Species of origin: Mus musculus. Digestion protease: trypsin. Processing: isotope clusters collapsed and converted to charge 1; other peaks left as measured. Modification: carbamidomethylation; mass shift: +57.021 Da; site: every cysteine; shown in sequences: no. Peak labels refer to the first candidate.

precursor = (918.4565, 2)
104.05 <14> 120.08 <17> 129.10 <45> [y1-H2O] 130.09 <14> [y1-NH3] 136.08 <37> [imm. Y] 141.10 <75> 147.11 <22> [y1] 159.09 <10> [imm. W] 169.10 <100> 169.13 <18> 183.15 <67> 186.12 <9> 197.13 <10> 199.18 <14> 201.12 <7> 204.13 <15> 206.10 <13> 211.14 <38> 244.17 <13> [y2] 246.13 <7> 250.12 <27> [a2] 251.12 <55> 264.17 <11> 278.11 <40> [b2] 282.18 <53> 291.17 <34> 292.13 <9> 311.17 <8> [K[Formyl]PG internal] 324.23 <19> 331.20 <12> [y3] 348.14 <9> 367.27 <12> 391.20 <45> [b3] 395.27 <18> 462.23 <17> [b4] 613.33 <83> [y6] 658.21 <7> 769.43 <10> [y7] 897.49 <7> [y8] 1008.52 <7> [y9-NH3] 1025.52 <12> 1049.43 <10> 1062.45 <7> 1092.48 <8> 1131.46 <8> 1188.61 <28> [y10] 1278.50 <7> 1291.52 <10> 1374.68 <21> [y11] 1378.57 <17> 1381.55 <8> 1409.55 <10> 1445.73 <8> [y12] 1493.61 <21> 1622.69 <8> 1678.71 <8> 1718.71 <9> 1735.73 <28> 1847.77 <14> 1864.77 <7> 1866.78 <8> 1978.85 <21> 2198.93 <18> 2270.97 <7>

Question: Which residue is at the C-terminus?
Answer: K (lysine).

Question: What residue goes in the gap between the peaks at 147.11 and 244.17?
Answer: gap=97.06; residue=proline (P); residue mass=97.05

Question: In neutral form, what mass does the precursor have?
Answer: Take the m/z, subtract 1.00728, multiply what remains by 2, and you get 1834.898 Da.

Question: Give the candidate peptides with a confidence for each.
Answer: NYLAWYQQK[Formyl]PGQSPK (prob. 90%)

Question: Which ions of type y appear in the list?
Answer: y1, y2, y3, y6, y7, y8, y10, y11 and y12.

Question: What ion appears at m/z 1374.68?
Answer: m/z 1374.68, ion y11, the last 11 residues (WYQQKPGQSPK), charge 1+.

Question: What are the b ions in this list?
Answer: b2, b3 and b4.